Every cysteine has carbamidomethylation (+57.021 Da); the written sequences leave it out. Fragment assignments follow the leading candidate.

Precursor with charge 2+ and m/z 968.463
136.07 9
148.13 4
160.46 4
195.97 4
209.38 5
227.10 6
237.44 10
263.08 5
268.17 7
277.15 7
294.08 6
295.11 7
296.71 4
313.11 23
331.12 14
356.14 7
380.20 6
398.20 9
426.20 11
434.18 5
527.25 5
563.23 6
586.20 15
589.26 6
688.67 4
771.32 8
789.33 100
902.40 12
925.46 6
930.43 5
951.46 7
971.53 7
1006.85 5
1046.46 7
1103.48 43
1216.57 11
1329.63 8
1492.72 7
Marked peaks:
- y4, 434.18
- y5 +E, 563.23
- y7 +PE, 789.33
- y8 +I, 902.40
- y10 +GS, 1046.46
- y11 +G, 1103.48
- y12 +I, 1216.57
- y14 +YL, 1492.72
- b3 +ENS, 331.12
- y7-H2O, 771.32
- b3-H2O, 313.11
- b4-H2O, 426.20
- b5-H2O, 589.26
- internal PE, 227.10
- internal IY, 277.15
- internal PEE, 356.14
- internal PEEDD, 586.20
- imm Y, 136.07
Possible peptides: {"ENSIYLIGGSIPEEDDGK": "99%"}
Modified residues: none | Molecular formula: C83H130N20O33 | Calculated monoisotopic mass: 1934.9109 Da | Matched intensity: 72% | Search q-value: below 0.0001 | Observed mass: 1934.911 Da

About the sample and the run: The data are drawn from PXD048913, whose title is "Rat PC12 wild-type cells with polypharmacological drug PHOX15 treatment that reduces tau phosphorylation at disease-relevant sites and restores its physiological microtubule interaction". Taxon: Rattus norvegicus. Protease: trypsin. Instrument of acquisition: Q Exactive.